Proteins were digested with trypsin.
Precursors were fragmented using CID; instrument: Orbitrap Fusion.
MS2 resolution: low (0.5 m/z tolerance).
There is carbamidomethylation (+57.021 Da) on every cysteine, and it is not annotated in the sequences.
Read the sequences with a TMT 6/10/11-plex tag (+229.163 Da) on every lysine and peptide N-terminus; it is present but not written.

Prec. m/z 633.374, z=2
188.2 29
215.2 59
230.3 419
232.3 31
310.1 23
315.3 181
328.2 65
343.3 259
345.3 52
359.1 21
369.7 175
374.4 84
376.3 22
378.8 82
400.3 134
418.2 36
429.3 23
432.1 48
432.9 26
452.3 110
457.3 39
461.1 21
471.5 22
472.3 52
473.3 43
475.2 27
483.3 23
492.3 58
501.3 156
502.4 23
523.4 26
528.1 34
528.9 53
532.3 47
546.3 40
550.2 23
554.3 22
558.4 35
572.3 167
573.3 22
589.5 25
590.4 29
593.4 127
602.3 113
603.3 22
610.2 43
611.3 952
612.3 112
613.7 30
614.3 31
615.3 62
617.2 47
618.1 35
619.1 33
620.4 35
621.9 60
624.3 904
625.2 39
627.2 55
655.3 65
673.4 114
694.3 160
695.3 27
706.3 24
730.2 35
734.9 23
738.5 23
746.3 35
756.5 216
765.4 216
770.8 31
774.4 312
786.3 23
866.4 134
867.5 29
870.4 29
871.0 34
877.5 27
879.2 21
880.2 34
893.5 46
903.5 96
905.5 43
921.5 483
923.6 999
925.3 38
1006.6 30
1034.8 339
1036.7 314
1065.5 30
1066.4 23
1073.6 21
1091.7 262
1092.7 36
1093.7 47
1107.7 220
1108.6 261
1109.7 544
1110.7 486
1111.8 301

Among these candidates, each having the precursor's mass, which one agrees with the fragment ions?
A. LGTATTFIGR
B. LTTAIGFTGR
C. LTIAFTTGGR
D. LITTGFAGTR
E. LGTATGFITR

LGTATTFIGR, option A. In terms of matched b and y ions, the counts are 17 for A, 6 for B, 5 for C, 3 for D and 13 for E.

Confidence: secure
Fragment annotation: y2+ = 232.3, a1+ = 315.3, y3-NH3+ = 328.2, b1+ = 343.3, y3+ = 345.3, y7-H2O++ = 374.4, b2+ = 400.3, b3-H2O+ = 483.3, y4+ = 492.3, b3+ = 501.3, b3+ isotope = 502.4, b4-H2O+ = 554.3, b4+ = 572.3, b4+ isotope = 573.3, y5+ = 593.4, precursor-H2O++ = 624.3, b5+ = 673.4, y6+ = 694.3, y6+ isotope = 695.3, b6-H2O+ = 756.5, y7+ = 765.4, b6+ = 774.4, y8+ = 866.4, y8+ isotope = 867.5, b7-H2O+ = 903.5, y9-H2O+ = 905.5, b7+ = 921.5, y9+ = 923.6, b8+ = 1034.8, b9-H2O+ = 1073.6, b9+ = 1091.7, b9+ isotope = 1092.7